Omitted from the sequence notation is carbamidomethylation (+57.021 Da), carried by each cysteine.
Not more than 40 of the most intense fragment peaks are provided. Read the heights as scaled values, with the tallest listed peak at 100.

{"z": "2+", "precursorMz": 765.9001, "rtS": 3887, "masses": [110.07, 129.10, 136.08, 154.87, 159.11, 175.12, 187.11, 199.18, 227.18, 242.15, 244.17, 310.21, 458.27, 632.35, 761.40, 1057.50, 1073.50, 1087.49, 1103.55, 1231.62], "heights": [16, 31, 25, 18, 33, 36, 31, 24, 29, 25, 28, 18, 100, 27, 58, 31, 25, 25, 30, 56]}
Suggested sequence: SVIQDQVEMGVAVR - 99%
Calculated monoisotopic mass: 1529.7872 Da; Matched intensity: 44%; Bond coverage: 6 of 13; Protein match: Aspartate carbamoyltransferase catalytic subunit (pyrB, A1B548); Location: 282-295; Protein's organism: Paracoccus denitrificans
Interpreted peaks: y1 (175.12); y6 (632.35); y7 (761.40); y10 (1103.55); y11 (1231.62); b2 (187.11); a2 (159.11); int(IQ) (242.15)

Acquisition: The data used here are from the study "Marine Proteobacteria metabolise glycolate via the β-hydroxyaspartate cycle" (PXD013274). This one is from Paracoccus denitrificans PD1222. The digest was prepared with trypsin. The measurements were made on Q Exactive.